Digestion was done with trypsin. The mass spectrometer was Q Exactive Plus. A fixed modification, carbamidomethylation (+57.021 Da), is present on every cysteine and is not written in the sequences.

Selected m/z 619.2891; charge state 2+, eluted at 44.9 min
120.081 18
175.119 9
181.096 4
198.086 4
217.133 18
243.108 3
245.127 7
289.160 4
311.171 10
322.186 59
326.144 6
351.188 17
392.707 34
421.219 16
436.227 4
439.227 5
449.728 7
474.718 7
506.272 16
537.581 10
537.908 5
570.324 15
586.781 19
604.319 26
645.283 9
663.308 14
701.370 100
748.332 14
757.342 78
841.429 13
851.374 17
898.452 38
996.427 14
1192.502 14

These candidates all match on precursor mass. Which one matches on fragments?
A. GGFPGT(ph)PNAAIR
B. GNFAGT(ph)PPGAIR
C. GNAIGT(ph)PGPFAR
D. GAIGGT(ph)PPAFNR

Which one? D, GAIGGT(ph)PPAFNR.

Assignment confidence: 0.99
Ion assignments:
y6: 701.37
y9-H3PO4: 898.45
y7-H3PO4^2+: 392.71
y5: 604.32
Imm-F: 120.08
y6^2+: 351.19
y8-H3PO4^2+: 421.22
y10-H3PO4^2+: 506.27
y9: 996.43
y8-H3PO4: 841.43
y1: 175.12
y9-H3PO4^2+: 449.73
b6-H3PO4: 439.23
y3: 436.23
y2: 289.16